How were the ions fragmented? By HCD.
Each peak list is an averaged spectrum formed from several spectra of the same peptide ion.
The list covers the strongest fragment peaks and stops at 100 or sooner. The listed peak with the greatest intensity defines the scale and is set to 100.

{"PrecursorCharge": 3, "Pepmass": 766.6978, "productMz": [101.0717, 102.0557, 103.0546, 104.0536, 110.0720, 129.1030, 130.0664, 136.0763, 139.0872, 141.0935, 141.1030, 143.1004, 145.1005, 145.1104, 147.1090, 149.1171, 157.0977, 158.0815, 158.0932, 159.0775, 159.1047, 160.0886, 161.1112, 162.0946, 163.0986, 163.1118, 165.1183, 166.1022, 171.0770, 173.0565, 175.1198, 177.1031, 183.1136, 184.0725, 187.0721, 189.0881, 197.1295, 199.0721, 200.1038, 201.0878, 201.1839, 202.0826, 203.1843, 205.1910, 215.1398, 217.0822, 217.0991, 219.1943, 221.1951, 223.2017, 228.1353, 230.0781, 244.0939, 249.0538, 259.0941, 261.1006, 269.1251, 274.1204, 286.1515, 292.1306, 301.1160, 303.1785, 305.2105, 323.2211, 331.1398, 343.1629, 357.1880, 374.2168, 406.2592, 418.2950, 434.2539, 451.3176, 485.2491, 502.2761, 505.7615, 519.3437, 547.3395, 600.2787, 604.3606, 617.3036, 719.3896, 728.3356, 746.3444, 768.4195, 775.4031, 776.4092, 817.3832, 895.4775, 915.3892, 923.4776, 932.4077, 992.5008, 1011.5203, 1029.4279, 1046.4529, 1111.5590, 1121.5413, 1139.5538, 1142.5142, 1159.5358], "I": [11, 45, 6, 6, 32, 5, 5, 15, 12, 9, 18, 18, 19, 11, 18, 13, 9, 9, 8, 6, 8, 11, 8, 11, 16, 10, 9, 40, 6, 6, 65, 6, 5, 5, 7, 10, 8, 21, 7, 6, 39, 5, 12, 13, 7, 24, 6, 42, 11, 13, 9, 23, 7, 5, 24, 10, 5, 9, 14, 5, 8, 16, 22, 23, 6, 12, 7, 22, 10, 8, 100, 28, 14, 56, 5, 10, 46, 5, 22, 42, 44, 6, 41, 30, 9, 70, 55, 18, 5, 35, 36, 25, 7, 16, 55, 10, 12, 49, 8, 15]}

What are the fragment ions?
175.1198 = y1 +R, 303.1785 = y2 +Q, 374.2168 = y3 +A, 502.2761 = y4 +Q, 617.3036 = y5 +D, 746.3444 = y6 +E, 817.3832 = y7 +A, 932.4077 = y8 +D, 1046.4529 = y9 +N, 1159.5358 = y10 +L, 434.2539 = b1 +[+304.2054]-E, 547.3395 = b2 +I, 604.3606 = b3 +G, 719.3896 = b4 +N[+0.9840], 776.4092 = b5 +G, 923.4776 = b6 +F, 1139.5538 = b8 +SE, 158.0932 = y1-NH3, 286.1515 = y2-NH3, 357.1880 = y3-NH3, 485.2491 = y4-NH3, 600.2787 = y5-NH3, 728.3356 = y6-H2O, 915.3892 = y8-NH3, 1029.4279 = y9-NH3, 1142.5142 = y10-NH3, 992.5008 = b7-H2O, 1121.5413 = b8-H2O, 406.2592 = a1, 519.3437 = a2, 895.4775 = a6, 1111.5590 = a8, 159.0775 = int DA-CO, 173.0565 = int GN[+0.9840], 187.0721 = int DA, 189.0881 = int SE-CO, 199.0721 = int SE-H2O, 200.1038 = int QA, 201.0878 = int AE, 202.0826 = int ND-CO, 217.0822 = int SE, 228.1353 = int LN, 230.0781 = int ND, 244.0939 = int DQ, 274.1204 = int GFS-H2O, 292.1306 = int GFS, 301.1160 = int NDA, 343.1629 = int LND, 101.0717 = imm Q, 102.0557 = imm E, 305.2105 = whole tag

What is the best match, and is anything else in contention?
1) [+304.2054]-EIGN[+0.9840]GFSELNDAEDQAQR (secure)

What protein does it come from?
Lysine--tRNA ligase (lysS, P0A8N3), residues 422 to 439.